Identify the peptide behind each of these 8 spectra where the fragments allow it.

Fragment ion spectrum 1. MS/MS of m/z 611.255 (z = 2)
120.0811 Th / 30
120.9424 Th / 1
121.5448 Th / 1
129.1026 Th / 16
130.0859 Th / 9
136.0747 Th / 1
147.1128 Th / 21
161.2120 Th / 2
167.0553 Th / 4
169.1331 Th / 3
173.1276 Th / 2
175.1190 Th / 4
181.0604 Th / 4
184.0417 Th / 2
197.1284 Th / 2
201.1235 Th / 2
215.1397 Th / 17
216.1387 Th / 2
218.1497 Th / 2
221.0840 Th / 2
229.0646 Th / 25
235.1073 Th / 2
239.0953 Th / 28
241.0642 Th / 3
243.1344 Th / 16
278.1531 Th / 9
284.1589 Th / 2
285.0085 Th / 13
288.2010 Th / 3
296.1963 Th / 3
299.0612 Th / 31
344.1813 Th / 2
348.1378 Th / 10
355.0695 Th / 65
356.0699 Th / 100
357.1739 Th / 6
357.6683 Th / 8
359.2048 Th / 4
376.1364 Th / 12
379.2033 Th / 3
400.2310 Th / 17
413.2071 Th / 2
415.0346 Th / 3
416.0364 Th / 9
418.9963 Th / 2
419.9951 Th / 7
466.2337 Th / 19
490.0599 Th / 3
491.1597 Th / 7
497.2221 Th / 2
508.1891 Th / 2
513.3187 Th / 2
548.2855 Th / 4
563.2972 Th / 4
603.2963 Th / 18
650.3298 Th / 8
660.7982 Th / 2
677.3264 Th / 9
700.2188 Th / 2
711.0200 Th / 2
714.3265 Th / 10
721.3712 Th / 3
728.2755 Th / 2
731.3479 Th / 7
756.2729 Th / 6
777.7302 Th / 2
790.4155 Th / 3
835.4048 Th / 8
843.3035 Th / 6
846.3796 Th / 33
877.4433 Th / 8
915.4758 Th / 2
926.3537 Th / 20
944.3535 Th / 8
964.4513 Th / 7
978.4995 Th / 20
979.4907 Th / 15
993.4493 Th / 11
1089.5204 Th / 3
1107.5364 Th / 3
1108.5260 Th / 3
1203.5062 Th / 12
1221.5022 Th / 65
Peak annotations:
mz,ion
147.1128,y1
278.1531,y2
379.2033,y3
466.2337,y4
603.2963,y5
731.3479,y6
846.3796,y7
993.4493,y8
497.2221,y8^2+
229.0646,b2
376.1364,b3
491.1597,b4
756.2729,b6
843.3035,b7
944.3535,b8
129.1026,y1-H2O
130.0859,y1-NH3
714.3265,y6-NH3
357.1739,y6-H2O^2+
357.6683,y6-NH3^2+
926.3537,b8-H2O
348.1378,a3
1221.5022,precursor
120.0811,imm(F)
Likeliest peptide: MN[Ammonia-loss]FDQHSTMK
Probability correct: 0.75

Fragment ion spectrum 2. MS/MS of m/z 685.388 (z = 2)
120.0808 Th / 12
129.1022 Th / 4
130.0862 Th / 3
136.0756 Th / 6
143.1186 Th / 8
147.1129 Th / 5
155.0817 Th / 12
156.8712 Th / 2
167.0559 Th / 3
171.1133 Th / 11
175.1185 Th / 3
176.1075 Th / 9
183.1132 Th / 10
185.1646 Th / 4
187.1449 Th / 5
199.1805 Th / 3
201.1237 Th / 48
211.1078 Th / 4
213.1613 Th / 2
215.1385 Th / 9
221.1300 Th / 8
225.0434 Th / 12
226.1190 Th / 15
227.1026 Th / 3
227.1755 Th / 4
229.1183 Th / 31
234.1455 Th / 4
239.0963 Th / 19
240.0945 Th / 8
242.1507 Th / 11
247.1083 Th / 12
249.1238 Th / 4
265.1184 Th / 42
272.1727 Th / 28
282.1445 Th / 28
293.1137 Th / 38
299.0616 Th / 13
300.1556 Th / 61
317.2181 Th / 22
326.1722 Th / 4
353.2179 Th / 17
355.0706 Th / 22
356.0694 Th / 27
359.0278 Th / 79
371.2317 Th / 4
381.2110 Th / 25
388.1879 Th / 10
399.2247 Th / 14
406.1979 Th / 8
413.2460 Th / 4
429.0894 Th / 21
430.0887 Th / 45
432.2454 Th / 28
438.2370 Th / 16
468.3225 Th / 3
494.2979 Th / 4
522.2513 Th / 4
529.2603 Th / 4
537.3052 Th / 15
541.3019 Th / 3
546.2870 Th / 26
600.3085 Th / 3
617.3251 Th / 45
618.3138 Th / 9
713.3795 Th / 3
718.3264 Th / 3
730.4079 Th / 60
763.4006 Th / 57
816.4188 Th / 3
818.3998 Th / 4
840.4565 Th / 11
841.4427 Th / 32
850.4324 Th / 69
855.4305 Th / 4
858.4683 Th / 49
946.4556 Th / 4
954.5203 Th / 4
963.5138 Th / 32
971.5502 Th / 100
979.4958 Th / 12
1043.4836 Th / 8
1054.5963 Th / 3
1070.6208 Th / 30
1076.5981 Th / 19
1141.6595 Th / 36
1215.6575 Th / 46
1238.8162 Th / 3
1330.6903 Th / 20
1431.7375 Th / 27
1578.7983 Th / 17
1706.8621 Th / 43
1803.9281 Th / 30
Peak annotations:
mz,ion
147.1129,y1
317.2181,y3
432.2454,y4
546.2870,y5
617.3251,y6
730.4079,y7
858.4683,y8
971.5502,y9
1070.6208,y10
1141.6595,y11
229.1183,b2
300.1556,b3
399.2247,b4
129.1022,y1-H2O
130.0862,y1-NH3
529.2603,y5-NH3
713.3795,y7-NH3
841.4427,y8-NH3
954.5203,y9-NH3
211.1078,b2-H2O
282.1445,b3-H2O
381.2110,b4-H2O
494.2979,b5-H2O
201.1237,a2
371.2317,a4
Likeliest peptide: EVAVLQLANN[Deamidated]GLK
Probability correct: 0.99
Explained intensity: 40%
Protein match: non-specific serine/threonine protein kinase (LOC113498229, A0A7E5W023)

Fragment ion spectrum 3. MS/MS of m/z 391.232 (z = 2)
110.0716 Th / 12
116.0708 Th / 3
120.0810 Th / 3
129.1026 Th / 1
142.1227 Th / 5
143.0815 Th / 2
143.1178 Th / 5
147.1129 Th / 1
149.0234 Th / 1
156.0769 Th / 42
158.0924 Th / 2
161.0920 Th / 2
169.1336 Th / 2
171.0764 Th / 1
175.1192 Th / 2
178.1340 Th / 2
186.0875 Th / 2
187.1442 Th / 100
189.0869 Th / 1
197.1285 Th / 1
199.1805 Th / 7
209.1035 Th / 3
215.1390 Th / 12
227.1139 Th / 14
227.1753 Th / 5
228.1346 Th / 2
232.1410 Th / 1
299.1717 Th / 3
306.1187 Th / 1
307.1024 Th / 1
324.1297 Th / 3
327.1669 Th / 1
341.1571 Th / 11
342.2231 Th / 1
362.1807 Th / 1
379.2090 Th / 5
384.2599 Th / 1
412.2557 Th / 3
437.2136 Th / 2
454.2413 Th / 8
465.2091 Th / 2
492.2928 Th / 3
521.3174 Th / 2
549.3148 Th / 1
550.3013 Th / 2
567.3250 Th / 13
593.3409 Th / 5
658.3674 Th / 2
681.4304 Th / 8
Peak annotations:
mz,ion
156.0769,y1
227.1139,y2
341.1571,y3
454.2413,y4
567.3250,y5
215.1390,b2
209.1035,y2-H2O
324.1297,y3-NH3
437.2136,y4-NH3
550.3013,y5-NH3
197.1285,b2-H2O
187.1442,a2
158.0924,int. NA-CO
186.0875,int. NA
199.1805,int. IL-CO
227.1753,int. IL
228.1346,int. LN
299.1717,int. LNA
412.2557,int. LLNA
110.0716,imm(H)
Likeliest peptide: TILLNAH
Probability correct: 0.99
Explained intensity: 78%
Specificity: one end was not made by the enzyme

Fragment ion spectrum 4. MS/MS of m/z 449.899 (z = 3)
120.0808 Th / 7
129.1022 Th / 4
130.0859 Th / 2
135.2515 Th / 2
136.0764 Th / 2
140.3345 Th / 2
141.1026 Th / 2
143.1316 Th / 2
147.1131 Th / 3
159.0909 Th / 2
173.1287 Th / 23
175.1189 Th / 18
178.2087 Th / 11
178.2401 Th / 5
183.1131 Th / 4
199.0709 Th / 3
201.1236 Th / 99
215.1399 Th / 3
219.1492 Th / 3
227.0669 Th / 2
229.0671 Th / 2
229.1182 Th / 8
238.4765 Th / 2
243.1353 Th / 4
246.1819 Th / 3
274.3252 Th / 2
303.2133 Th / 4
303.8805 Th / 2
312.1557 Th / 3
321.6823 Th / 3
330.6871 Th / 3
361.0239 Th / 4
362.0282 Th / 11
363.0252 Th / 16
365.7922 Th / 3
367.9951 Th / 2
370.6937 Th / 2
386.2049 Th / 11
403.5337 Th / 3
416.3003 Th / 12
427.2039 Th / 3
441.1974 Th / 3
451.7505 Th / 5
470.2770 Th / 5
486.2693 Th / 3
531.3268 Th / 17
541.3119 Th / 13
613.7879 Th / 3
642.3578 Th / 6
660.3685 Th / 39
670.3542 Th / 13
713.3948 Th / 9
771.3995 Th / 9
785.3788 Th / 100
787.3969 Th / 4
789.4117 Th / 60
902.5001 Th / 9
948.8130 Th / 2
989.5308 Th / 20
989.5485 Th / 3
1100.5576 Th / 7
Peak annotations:
mz,ion
175.1189,y1
303.2133,y2
416.3003,y3
531.3268,y4
660.3685,y5
330.6871,y5^2+
789.4117,y6
902.5001,y7
451.7505,y7^2+
989.5308,y8
229.1182,b2
642.3578,y5-H2O
321.6823,y5-H2O^2+
771.3995,y6-H2O
386.2049,y6-H2O^2+
486.2693,y8-H2O^2+
1100.5576,y9-H2O
201.1236,a2
215.1399,int. LE-CO
243.1353,int. LE
Likeliest peptide: DLESLEEDIKR at M+1
Probability correct: 0.99
Explained intensity: 54%
Protein match: Nesprin-1-like isoform X1 (LOC113497210, A0A7E5VVT2)

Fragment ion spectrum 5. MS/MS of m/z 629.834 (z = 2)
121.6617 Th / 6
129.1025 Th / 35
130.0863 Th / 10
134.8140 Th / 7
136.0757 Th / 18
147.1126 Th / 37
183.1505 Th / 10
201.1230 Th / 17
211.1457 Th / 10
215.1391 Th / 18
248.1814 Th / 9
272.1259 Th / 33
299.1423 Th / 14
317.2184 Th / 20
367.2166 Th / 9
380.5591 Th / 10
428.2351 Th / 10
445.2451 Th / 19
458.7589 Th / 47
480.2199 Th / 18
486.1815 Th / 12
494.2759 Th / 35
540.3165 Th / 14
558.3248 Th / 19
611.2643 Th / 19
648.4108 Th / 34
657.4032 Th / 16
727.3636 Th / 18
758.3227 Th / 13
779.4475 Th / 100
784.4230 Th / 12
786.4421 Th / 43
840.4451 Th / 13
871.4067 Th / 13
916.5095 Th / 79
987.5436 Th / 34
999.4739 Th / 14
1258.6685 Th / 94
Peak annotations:
mz,ion
147.1126,y1
317.2184,y3
648.4108,y6
779.4475,y7
916.5095,y8
458.7589,y8^2+
987.5436,y9
494.2759,y9^2+
272.1259,b2
480.2199,b4
611.2643,b5
758.3227,b6
871.4067,b7
999.4739,b9
129.1025,y1-H2O
130.0863,y1-NH3
1258.6685,precursor
Likeliest peptide: [Carbamyl]-DIAHMFLAGIK
Probability correct: 0.70

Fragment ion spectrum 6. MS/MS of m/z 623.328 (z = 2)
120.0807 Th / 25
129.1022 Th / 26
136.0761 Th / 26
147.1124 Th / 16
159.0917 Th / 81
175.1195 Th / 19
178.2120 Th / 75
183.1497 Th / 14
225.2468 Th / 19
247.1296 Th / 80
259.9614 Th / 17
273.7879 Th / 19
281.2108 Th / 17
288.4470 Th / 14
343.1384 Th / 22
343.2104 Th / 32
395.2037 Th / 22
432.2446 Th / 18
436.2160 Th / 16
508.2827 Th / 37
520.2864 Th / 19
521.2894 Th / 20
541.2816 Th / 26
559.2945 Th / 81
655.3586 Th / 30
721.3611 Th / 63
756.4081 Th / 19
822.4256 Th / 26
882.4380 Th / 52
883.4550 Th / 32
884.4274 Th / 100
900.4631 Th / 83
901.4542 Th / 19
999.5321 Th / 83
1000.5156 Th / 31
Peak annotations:
mz,ion
247.1296,y2
395.2037,b4
508.2827,b5
655.3586,b6
756.4081,b7
900.4631,b9
999.5321,b10
882.4380,b9-H2O
120.0807,imm(F)
Likeliest peptide: SGHILFTSGVID
Probability correct: 0.99
Explained intensity: 34%
Specificity: one end was not made by the enzyme

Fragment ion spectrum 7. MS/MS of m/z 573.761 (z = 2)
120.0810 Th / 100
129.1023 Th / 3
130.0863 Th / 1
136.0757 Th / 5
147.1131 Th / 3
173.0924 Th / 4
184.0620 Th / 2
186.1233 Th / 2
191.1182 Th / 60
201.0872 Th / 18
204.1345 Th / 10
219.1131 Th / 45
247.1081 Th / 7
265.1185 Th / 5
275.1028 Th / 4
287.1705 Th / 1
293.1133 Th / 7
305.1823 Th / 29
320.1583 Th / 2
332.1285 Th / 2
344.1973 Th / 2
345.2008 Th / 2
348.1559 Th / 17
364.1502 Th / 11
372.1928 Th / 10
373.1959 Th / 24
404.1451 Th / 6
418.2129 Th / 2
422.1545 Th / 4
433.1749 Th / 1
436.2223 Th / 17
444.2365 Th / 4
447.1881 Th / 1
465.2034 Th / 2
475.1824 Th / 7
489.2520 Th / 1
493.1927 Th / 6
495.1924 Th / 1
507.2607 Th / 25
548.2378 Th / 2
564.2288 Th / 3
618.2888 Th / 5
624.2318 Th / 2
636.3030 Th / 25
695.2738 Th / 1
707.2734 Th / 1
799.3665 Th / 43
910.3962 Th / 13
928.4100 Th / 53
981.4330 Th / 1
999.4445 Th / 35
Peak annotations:
mz,ion
147.1131,y1
204.1345,y2
305.1823,y3
436.2223,y4
507.2607,y5
636.3030,y6
799.3665,y7
928.4100,y8
999.4445,y9
219.1131,b2
348.1559,b3
129.1023,y1-H2O
130.0863,y1-NH3
186.1233,y2-H2O
287.1705,y3-H2O
418.2129,y4-H2O
489.2520,y5-H2O
618.2888,y6-H2O
910.3962,y8-H2O
981.4330,y9-H2O
191.1182,a2
320.1583,a3
173.0924,int. AE-CO
201.0872,int. AE
265.1185,int. EY-CO
275.1028,int. EY-H2O
293.1133,int. EY
332.1285,int. EAM
364.1502,int. AEY
404.1451,int. EYE-H2O
422.1545,int. EYE
433.1749,int. EAMT
493.1927,int. AEYE
495.1924,int. YEAM
120.0810,imm(F)
136.0757,imm(Y)
Likeliest peptide: FAEYEAMTGK
Probability correct: 0.99
Explained intensity: 89%
Protein match: Annexin (LOC113499683, A0A7E5W5V9)
Specificity: one end was not made by the enzyme

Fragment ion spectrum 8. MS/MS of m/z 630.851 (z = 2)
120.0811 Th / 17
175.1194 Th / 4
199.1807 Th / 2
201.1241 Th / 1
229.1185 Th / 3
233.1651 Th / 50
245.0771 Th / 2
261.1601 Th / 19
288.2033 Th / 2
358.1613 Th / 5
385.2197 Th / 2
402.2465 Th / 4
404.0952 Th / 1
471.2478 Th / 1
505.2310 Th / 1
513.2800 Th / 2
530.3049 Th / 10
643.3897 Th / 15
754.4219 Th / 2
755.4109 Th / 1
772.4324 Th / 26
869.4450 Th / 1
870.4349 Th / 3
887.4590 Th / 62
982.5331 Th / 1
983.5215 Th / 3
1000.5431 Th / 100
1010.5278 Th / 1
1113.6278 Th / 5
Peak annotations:
mz,ion
175.1194,y1
288.2033,y2
402.2465,y3
530.3049,y4
643.3897,y5
772.4324,y6
887.4590,y7
1000.5431,y8
1113.6278,y9
261.1601,b2
385.2197,y3-NH3
513.2800,y4-NH3
754.4219,y6-H2O
755.4109,y6-NH3
869.4450,y7-H2O
870.4349,y7-NH3
982.5331,y8-H2O
983.5215,y8-NH3
233.1651,a2
201.1241,int. ID-CO
229.1185,int. ID
245.0771,int. DE
358.1613,int. IDE
471.2478,int. IIDE
120.0811,imm(F)
Likeliest peptide: FIIDELQNLR
Probability correct: 0.99
Explained intensity: 98%
Protein match: thioredoxin-dependent peroxiredoxin (LOC113493007, A0A7E5VE60)
Specificity: one end was not made by the enzyme

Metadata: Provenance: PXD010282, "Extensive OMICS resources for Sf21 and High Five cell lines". The study's record names Spodoptera frugiperda and Trichoplusia ni. For digestion, trypsin was used. Fragments with a clear isotope pattern were recalculated as singly charged ions.